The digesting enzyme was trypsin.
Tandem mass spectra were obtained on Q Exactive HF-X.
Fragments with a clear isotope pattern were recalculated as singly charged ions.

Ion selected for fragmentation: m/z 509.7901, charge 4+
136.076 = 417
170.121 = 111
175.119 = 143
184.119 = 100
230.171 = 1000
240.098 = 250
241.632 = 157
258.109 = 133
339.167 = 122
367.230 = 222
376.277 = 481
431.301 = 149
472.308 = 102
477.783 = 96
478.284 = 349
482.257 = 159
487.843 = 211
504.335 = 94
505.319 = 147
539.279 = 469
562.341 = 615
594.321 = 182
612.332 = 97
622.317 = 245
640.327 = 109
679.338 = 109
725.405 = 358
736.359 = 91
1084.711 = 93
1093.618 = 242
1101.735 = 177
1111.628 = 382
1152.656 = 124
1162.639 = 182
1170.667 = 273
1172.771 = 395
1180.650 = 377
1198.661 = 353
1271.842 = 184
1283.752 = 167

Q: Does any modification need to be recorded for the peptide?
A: Yes, modified as follows: a TMT 6/10/11-plex tag on the N-terminus, deamidation on N2, a TMT 6/10/11-plex tag on K7 and a TMT 6/10/11-plex tag on K13.

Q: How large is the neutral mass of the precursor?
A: M = (m/z − 1.00728) × 4 = 2035.131 Da.

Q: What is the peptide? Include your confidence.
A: (tmt)-HN(deam)GTGGK(tmt)SIYGEK(tmt)
Posterior probability: 99%

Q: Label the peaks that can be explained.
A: immonium Y = 136.076, b1++ = 184.119, whole tag = 230.171, b2++ = 241.632, b1 = 367.230, y1 = 376.277, int. GGK(tmt) = 472.308, b2 = 482.257, y2 = 505.319, b3 = 539.279, y3 = 562.341, a4 = 612.332, b4-H2O = 622.317, b4 = 640.327, b5-H2O = 679.338, y4 = 725.405, b6-H2O = 736.359, b7-H2O = 1093.618, b7 = 1111.628, a8 = 1170.667, b8-H2O = 1180.650, b8 = 1198.661

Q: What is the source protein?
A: Peptidyl-prolyl cis-trans isomerase A (PPIA, P62937), residues 70 to 82.

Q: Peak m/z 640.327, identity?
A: You are looking at b4 at m/z 640.327, which corresponds to the first 4 residues (HNGT), charge 1+.

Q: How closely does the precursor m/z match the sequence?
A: The calculated m/z comes out at 509.7899, for an error of +0.3 ppm.

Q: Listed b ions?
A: b1, b2, b3, b4, b7 and b8.